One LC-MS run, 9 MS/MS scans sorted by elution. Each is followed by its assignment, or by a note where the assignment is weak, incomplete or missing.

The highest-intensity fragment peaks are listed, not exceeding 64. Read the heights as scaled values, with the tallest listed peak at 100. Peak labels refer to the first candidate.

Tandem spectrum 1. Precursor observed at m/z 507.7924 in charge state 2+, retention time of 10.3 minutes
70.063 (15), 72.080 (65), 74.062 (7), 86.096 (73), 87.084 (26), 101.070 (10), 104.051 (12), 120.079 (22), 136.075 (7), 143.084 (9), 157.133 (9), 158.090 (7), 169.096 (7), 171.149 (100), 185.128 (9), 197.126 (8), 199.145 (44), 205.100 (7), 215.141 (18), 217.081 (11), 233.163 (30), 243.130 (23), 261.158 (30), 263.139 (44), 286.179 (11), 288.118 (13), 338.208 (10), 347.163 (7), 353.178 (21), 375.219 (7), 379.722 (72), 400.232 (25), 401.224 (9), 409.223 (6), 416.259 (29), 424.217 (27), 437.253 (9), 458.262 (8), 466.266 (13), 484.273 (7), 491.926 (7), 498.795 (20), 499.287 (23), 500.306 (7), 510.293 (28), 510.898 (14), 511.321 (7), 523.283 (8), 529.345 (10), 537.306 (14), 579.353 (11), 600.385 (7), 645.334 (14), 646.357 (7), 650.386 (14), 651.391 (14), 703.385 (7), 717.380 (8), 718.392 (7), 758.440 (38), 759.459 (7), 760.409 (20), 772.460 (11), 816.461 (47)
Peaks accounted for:
| m/z | ion |
|---|---|
| 416.259 | y4 |
| 529.345 | y5 +L |
| 600.385 | y6 +A |
| 816.461 | y8 +SE |
| 458.262 | y9^2+ +V |
| 199.145 | b2 +VV |
| 286.179 | b3 +S |
| 158.090 | y1-NH3 |
| 171.149 | a2 |
| 498.795 | prec-H2O^2+ |
| 499.287 | prec-NH3^2+ |
| 288.118 | int SEA |
| 72.080 | imm(V) |
| 86.096 | imm(L/I) |
Best match: VVSEALGALR (confidence 90%)
Intensity explained: 38%
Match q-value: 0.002
Species: Pseudomonas putida

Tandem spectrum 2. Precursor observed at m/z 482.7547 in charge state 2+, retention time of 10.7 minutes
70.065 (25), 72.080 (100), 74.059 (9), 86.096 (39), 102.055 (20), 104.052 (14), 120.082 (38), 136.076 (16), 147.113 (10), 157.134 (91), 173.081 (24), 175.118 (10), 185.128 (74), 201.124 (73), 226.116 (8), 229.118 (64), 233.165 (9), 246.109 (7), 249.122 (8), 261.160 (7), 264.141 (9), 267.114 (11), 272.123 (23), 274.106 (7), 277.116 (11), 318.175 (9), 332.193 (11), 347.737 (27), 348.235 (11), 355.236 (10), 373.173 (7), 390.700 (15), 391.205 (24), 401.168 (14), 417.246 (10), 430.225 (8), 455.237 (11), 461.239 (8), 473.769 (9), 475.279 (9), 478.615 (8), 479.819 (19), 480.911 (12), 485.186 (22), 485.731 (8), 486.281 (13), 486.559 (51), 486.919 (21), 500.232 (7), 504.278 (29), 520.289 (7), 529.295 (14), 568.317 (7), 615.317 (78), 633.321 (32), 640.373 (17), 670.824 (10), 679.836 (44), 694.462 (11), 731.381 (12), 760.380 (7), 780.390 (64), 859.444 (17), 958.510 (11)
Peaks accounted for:
| m/z | ion |
|---|---|
| 175.118 | y1 +R |
| 417.246 | y3 +IE |
| 504.278 | y4 +S |
| 633.321 | y5 +E |
| 780.390 | y6 +F |
| 390.700 | y6^2+ |
| 185.128 | b2 +AL |
| 332.193 | b3 +F |
| 461.239 | b4 +E |
| 157.134 | a2 |
| 86.096 | imm(L/I) |
| 102.055 | imm(E) |
| 120.082 | imm(F) |
Best match: ALFESIER (confidence 98%)
Intensity explained: 31%
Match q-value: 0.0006
Species: Pseudomonas putida

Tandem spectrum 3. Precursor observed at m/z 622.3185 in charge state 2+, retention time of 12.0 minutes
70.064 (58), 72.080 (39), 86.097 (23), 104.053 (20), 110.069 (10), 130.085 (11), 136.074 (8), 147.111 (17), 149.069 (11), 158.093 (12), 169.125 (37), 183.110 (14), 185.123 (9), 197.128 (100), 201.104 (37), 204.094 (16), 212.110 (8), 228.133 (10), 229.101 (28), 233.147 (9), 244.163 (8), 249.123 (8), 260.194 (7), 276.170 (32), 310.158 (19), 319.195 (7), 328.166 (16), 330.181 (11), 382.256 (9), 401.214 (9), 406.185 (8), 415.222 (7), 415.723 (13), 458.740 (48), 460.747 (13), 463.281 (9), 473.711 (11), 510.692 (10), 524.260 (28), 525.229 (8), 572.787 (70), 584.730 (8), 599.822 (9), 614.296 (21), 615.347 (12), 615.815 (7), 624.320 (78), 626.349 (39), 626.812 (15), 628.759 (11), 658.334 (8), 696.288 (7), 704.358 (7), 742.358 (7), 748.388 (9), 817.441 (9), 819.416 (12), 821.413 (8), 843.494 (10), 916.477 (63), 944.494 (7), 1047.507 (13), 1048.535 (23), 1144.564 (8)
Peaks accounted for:
| m/z | ion |
|---|---|
| 276.170 | y2 +TR |
| 748.388 | y6 |
| 819.416 | y7 +A |
| 916.477 | y8 +P |
| 458.740 | y8^2+ |
| 1047.507 | y9 +M |
| 524.260 | y9^2+ |
| 1144.564 | y10 +P |
| 572.787 | y10^2+ |
| 197.128 | b2 +VP |
| 328.166 | b3 +M |
| 158.093 | y1-NH3 |
| 401.214 | y7-H2O^2+ |
| 310.158 | b3-H2O |
| 821.413 | b8-H2O |
| 201.104 | int PM-CO |
| 229.101 | int PM |
| 70.064 | imm(P) |
| 72.080 | imm(V) |
| 86.097 | imm(L/I) |
| 104.053 | imm(M) |
Best match: VPMPALTEETR (confidence 99%)
Intensity explained: 53%
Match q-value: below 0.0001
Species: Pseudomonas putida

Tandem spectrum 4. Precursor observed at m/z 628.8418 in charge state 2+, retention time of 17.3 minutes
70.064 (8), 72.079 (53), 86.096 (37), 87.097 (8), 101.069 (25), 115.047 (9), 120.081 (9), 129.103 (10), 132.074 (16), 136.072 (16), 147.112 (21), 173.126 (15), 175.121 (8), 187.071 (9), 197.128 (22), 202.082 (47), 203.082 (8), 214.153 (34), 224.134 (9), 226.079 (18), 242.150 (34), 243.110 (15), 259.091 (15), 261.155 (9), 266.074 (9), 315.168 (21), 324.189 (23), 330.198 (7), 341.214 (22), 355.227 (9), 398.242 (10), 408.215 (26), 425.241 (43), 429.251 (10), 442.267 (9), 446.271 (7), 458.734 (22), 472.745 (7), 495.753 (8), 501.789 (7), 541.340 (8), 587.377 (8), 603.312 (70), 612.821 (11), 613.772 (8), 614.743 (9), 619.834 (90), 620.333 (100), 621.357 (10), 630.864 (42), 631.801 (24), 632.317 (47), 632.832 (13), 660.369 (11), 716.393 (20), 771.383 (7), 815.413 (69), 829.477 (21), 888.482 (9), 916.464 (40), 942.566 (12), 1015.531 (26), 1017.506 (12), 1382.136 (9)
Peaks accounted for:
| m/z | ion |
|---|---|
| 147.112 | y1 +K |
| 815.413 | y7 |
| 408.215 | y7^2+ |
| 916.464 | y8 +T |
| 458.734 | y8^2+ |
| 1015.531 | y9 +V |
| 242.150 | b2 +QL |
| 341.214 | b3 +V |
| 442.267 | b4 +T |
| 129.103 | y1-H2O |
| 324.189 | b3-NH3 |
| 425.241 | b4-NH3 |
| 101.069 | a1 |
| 214.153 | a2 |
| 619.834 | prec-H2O^2+ |
| 620.333 | prec-NH3^2+ |
| 70.064 | imm(P) |
| 72.079 | imm(V) |
| 86.096 | imm(L/I) |
Best match: QLVTPDDDLLK (confidence 75%)

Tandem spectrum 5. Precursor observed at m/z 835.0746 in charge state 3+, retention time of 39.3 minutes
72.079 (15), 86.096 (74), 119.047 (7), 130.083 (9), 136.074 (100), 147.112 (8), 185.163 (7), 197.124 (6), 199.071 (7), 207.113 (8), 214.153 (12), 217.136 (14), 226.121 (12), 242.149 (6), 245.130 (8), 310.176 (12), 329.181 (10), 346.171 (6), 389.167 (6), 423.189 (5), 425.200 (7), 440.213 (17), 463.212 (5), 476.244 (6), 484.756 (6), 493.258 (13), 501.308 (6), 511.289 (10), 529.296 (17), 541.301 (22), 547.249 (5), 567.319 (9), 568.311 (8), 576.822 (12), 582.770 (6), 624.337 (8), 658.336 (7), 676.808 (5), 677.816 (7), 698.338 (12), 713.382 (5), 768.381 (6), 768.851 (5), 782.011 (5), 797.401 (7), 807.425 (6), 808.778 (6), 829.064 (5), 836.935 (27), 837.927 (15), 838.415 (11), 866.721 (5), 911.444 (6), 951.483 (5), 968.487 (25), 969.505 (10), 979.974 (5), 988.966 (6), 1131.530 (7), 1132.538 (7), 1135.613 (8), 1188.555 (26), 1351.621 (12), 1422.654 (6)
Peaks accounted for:
| m/z | ion |
|---|---|
| 147.112 | y1 +K |
| 310.176 | y2 +Y |
| 698.338 | y6 |
| 797.401 | y7 +V |
| 911.444 | y8 +N |
| 1131.530 | y10 +YG |
| 1188.555 | y11 +G |
| 1351.621 | y12 +Y |
| 1422.654 | y13 +A |
| 768.381 | y14^2+ +I |
| 242.149 | b2 +QI |
| 329.181 | b3 +S |
| 529.296 | b5 +SL |
| 511.289 | b5-H2O |
| 951.483 | b9-NH3 |
| 214.153 | a2 |
| 389.167 | int TDTA |
| 440.213 | int PQVD |
| 624.337 | int PQVDIA |
| 72.079 | imm(V) |
| 86.096 | imm(L/I) |
| 136.074 | imm(Y) |
| 1132.538 | y10 13C |
Best match: QISSLPQVDIAYGYGNVTDTAYK (confidence 99%)
Intensity explained: 52%
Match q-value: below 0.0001
Species: Pseudomonas putida

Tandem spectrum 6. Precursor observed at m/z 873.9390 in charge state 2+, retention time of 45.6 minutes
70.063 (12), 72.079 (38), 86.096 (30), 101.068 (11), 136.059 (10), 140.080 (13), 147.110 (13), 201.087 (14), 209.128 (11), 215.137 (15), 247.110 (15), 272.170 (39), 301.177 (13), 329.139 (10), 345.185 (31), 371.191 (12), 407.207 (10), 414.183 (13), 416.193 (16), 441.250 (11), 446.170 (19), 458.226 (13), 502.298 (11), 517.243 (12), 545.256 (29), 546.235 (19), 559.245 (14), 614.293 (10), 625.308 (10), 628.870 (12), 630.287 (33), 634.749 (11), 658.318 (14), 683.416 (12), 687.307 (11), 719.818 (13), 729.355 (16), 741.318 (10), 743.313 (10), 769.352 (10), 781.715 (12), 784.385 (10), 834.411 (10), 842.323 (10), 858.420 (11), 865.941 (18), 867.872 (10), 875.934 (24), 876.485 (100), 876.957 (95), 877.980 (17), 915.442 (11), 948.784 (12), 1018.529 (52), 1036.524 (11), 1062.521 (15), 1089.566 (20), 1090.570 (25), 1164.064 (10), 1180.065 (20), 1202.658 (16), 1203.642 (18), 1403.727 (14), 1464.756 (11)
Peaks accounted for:
| m/z | ion |
|---|---|
| 272.170 | y2 +PR |
| 1018.529 | y9 |
| 1089.566 | y10 +A |
| 416.193 | b5 |
| 658.318 | b7 +EI |
| 729.355 | b8 +A |
| 915.442 | b10-H2O |
| 371.191 | int EIAG |
| 70.063 | imm(P) |
| 72.079 | imm(V) |
| 86.096 | imm(L/I) |
| 1090.570 | y10 13C |
Best match: VGGMAEIAGFDLSLNPR (confidence 90%)
Intensity explained: 24%
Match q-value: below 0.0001
Species: Pseudomonas putida

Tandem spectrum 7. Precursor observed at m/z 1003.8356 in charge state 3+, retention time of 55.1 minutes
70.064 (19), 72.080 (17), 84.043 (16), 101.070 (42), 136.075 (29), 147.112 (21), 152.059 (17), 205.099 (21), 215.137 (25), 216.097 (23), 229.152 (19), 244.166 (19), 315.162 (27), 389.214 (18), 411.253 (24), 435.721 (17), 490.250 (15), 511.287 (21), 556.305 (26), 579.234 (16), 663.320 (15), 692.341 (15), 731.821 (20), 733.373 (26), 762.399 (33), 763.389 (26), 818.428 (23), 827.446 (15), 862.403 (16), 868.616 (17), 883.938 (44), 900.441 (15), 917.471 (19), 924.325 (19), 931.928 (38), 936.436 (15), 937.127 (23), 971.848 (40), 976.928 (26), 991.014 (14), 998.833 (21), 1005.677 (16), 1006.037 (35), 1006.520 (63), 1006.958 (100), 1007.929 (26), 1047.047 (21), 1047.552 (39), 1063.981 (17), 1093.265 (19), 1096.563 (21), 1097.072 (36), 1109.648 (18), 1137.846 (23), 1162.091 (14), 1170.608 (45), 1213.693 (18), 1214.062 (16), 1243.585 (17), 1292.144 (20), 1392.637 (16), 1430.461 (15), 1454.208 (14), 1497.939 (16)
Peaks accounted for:
| m/z | ion |
|---|---|
| 733.373 | y7 |
| 435.721 | y8^2+ +H |
| 762.399 | y14^2+ |
| 883.938 | y16^2+ +DQ |
| 1047.047 | y19^2+ +LNV |
| 1096.563 | y20^2+ +V |
| 315.162 | b3 +ISN |
| 556.305 | b5 +LQ |
| 917.471 | b8 +DFV |
| 900.441 | b8-NH3 |
| 70.064 | imm(P) |
| 72.080 | imm(V) |
| 84.043 | imm(E-H2O) |
| 101.070 | imm(Q) |
| 1047.552 | y19^2+ 13C |
| 1097.072 | y20^2+ 13C |
Best match: ISNLQDFVLNVDQPEVSLQHATDSALR (confidence 90%)
Intensity explained: 27%
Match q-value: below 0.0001
Species: Pseudomonas putida

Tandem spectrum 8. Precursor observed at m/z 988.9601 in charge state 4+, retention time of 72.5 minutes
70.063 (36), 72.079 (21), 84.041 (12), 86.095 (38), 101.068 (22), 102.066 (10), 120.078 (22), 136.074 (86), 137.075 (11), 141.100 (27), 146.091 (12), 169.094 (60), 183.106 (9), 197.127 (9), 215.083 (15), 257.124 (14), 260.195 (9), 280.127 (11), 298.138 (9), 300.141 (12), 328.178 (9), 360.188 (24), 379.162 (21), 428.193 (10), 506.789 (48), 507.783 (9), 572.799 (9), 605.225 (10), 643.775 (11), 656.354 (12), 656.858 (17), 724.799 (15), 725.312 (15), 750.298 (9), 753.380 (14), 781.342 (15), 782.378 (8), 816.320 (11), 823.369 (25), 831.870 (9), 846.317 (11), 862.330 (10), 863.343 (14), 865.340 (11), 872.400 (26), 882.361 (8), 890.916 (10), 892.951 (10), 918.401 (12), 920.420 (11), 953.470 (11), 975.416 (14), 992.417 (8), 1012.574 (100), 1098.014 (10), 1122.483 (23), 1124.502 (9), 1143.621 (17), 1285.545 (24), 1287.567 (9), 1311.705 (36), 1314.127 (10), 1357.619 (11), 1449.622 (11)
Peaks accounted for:
| m/z | ion |
|---|---|
| 260.195 | y2 +IK |
| 1012.574 | y10 |
| 506.789 | y10^2+ |
| 1143.621 | y11 +M |
| 1311.705 | y13 +PA |
| 656.354 | y13^2+ |
| 862.330 | b7 |
| 975.416 | b8 +I |
| 1122.483 | b9 +F |
| 1285.545 | b10 +Y |
| 215.083 | b2-H2O |
| 257.124 | int QQ |
| 300.141 | int PAM |
| 379.162 | int SYQ |
| 72.079 | imm(V) |
| 86.095 | imm(L/I) |
| 136.074 | imm(Y) |
| 137.075 | imm(Y) 13C |
| 656.858 | y13^2+ 13C |
Best match: MTEEQQDIFYYITVMNESYQQPAMPAGVEEGIIK (confidence 60%)

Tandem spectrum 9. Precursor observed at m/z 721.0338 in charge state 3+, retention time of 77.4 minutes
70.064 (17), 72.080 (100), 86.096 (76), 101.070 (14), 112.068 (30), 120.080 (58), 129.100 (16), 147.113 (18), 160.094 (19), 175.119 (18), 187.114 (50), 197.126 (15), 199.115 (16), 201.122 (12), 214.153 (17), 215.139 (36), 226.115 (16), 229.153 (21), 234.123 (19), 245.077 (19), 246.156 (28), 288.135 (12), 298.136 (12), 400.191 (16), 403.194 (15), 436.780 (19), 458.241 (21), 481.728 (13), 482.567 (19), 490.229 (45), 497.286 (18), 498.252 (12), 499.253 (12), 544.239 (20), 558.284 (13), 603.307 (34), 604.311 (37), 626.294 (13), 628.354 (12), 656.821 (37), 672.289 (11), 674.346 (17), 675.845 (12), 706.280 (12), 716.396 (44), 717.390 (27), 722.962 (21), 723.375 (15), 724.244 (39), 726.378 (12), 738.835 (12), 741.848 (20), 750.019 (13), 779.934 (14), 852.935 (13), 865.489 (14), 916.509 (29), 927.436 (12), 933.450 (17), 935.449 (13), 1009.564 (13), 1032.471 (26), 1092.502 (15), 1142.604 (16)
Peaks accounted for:
| m/z | ion |
|---|---|
| 175.119 | y1 +R |
| 246.156 | y2 +A |
| 490.229 | y4 +DE |
| 603.307 | y5 +I |
| 716.396 | y6 +L |
| 916.509 | y8 +SI |
| 674.346 | b6 |
| 215.139 | a2 |
| 72.080 | imm(V) |
| 86.096 | imm(L/I) |
| 120.080 | imm(F) |
Best match: ELNFAVIDEVDSILIDEAR (confidence 90%)
Intensity explained: 34%
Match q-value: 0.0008
Species: Pseudomonas putida

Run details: This one is from Pseudomonas putida KT2440. Pseudomonas putida KT2440 was grown on a lignin-derived liquor from sorghum biomass (BCD liquor) and on a model aromatic compound to compare global protein responses. Proteomics of cell pellets was compared across culture conditions and growth times. Sample details: strain: KT2440; material: cell pellet; time: 10 hours. Cleaved with trypsin. Source instrument: 6550 iFunnel Q-TOF LC/MS.